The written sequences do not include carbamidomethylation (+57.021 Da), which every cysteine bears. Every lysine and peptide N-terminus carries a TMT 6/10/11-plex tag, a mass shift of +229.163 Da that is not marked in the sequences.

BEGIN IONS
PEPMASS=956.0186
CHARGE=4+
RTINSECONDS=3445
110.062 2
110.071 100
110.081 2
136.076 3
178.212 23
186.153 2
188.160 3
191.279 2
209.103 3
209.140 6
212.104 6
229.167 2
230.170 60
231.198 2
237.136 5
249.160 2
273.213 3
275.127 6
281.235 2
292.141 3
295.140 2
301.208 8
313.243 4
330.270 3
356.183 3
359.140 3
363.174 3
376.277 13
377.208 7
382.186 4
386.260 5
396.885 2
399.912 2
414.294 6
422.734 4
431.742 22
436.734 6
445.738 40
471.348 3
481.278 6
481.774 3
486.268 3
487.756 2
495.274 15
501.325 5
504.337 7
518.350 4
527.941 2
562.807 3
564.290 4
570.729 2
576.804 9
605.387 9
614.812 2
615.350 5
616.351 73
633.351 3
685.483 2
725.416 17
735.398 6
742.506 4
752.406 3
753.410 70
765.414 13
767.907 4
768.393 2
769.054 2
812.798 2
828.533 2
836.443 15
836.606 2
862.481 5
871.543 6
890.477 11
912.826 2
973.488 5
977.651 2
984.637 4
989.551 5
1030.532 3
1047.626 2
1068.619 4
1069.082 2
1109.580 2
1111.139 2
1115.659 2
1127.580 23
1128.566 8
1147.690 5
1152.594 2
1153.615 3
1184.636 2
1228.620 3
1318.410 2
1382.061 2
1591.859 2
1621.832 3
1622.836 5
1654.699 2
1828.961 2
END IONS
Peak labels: 376.277 y1 | 504.337 y2 | 605.387 y3 | 765.414 y4 | 836.443 y5 | 1030.532 y7 | 1127.580 y8 | 564.290 y8++ | 1228.620 y9 | 614.812 y9++ | 301.208 b1 | 414.294 b2 | 501.325 b3 | 616.351 b4 | 753.410 b5 | 377.208 b5++ | 890.477 b6 | 445.738 b6++ | 989.551 b7 | 495.274 b7++ | 1152.594 b8 | 576.804 b8++ | 633.351 b9++ | 1068.619 b15++ | 1109.580 y8-H2O | 1621.832 y13-CH4SO | 735.398 b5-H2O | 436.734 b6-H2O++ | 486.268 b7-H2O++ | 767.907 b12-H2O++ | 273.213 a1 | 725.416 a5 | 862.481 a6 | 209.103 internal-HA | 209.140 internal-HV-CO | 212.104 internal-PN | 237.136 internal-HV | 275.127 internal-HH | 292.141 internal-PGH | 359.140 internal-PNM[Oxidation] | 471.348 internal-LK | 685.483 internal-TLLK | 110.071 imm(H) | 136.076 imm(Y) | 230.170 intact tag | 1622.836 y13-CH4SO isotope
Interpretation: ALSDHHVYLEGTLLKPNM[Oxidation]VTPGHACTQK
Estimated confidence: 0.99
Alternatives: none close
Calculated mass: 3820.0373 Da
Mass error: +2.1 ppm
Bond coverage: 18 of 27
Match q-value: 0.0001
Precursor neutral mass: 3820.045 Da
Stretches of unproven order: E10-K15, P16-V19, G22-H23

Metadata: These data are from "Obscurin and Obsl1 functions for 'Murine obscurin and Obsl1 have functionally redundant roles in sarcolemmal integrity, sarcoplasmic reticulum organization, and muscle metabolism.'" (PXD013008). Source organism: Mus musculus. Enzyme: trypsin. Fragmentation was carried out by HCD, with LTQ Orbitrap Elite as the instrument.